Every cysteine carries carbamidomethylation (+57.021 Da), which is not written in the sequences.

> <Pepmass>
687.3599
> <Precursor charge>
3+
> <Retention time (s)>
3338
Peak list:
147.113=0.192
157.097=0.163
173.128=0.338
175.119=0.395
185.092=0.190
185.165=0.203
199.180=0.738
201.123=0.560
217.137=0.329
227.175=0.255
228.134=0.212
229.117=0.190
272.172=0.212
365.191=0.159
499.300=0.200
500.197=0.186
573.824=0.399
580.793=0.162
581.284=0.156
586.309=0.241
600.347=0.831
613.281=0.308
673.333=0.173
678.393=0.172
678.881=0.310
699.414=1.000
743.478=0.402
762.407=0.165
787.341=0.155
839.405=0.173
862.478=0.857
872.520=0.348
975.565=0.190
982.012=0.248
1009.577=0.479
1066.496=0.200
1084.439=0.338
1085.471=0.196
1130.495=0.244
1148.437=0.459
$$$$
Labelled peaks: {"175.119": "y1", "272.172": "y2", "499.300": "y4", "600.347": "y5", "699.414": "y6", "862.478": "y7", "975.565": "y8", "982.012": "y17++", "185.092": "b2", "500.197": "b5", "613.281": "b6", "157.097": "a2"}
What it could be: {"PSGEEIKETNLYVTNLPR": 0.99}
Modifications: none
Formula: C90H146N24O31
Calculated mass: 2059.0586 Da
Error: -0.3 ppm
Explained intensity: 38%
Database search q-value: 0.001
Measured neutral mass: 2059.058 Da
Residues whose order the peaks leave open: G3-E5, K7-N10, N15-L16

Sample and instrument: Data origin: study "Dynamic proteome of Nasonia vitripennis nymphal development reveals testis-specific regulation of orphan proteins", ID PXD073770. The sample is from Nasonia vitripennis. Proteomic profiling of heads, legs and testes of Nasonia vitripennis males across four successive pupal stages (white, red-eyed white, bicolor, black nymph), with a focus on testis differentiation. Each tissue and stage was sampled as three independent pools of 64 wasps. Protease for the digest: trypsin. Measured on Q Exactive HF.